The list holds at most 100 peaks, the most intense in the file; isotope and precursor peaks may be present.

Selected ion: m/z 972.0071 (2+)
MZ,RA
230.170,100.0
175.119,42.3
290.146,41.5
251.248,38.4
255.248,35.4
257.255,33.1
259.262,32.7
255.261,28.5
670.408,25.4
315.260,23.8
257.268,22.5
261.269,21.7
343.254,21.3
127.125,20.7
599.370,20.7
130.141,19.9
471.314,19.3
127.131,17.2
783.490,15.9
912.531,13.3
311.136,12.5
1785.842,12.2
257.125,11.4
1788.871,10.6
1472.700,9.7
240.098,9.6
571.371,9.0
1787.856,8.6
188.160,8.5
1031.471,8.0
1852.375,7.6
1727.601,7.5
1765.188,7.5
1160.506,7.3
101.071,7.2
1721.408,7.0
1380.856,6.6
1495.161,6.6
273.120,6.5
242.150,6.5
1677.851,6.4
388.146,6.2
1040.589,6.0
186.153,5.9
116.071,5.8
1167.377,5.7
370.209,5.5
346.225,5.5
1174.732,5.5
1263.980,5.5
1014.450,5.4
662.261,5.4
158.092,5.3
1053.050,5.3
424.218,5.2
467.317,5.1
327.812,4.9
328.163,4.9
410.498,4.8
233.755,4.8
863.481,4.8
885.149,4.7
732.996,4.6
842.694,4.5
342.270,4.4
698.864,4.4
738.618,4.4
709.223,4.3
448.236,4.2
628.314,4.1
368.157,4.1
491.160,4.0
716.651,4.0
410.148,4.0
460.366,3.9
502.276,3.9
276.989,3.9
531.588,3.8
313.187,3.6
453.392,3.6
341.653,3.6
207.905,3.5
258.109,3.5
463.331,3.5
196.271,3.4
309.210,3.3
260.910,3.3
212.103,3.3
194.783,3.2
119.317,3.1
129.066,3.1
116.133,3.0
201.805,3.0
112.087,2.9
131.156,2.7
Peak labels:
| m/z | ion |
|---|---|
| 175.119 | y_1 |
| 290.146 | y_2 |
| 662.261 | y_5 |
| 1031.471 | y_8 |
| 1160.506 | y_9 |
| 1472.700 | y_12 |
| 343.254 | b_1 |
| 471.314 | b_2 |
| 599.370 | b_3 |
| 670.408 | b_4 |
| 783.490 | b_5 |
| 912.531 | b_6 |
| 1040.589 | b_7 |
| 158.092 | y_1-NH3 |
| 273.120 | y_2-NH3 |
| 388.146 | y_3-NH3 |
| 1014.450 | y_8-NH3 |
| 315.260 | a_1 |
| 571.371 | a_3 |
| 313.187 | int. QAL |
| 328.163 | int. QQA |
| 370.209 | int. QQI |
| 101.071 | imm(Q) |
| 112.087 | imm(R-NH3) |
| 230.170 | tag ion |
| 127.125 | reporter ion |
| 127.131 | reporter ion |
| 130.141 | reporter ion |
Top candidate: (tmt)-IQQALEQQIQEDDR
Est. probability: 0.99
Theoretical neutral mass: 1941.9959 Da | Precursor mass error: +1.9 ppm | Intensity explained: 47% | Backbone bonds with an ion: 10 of 13 | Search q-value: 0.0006 | Source protein: MICOS complex subunit MIC60 (MGAL_10B032260, A0A8B6F587) | Location: 396-409 | Observed mass: 1942.000 Da

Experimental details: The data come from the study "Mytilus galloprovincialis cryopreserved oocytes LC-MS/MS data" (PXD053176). Organism of origin: Mytilus galloprovincialis. Sample details: material: oocytes; multiplexed conditions: seawater control, DMSO 1.5 M, ethylene glycol 1.5 M, each cryoprotectant with flash freezing or monitored slow freezing; fraction: 2. The proteins had been digested by trypsin. The data come from LTQ Orbitrap Elite.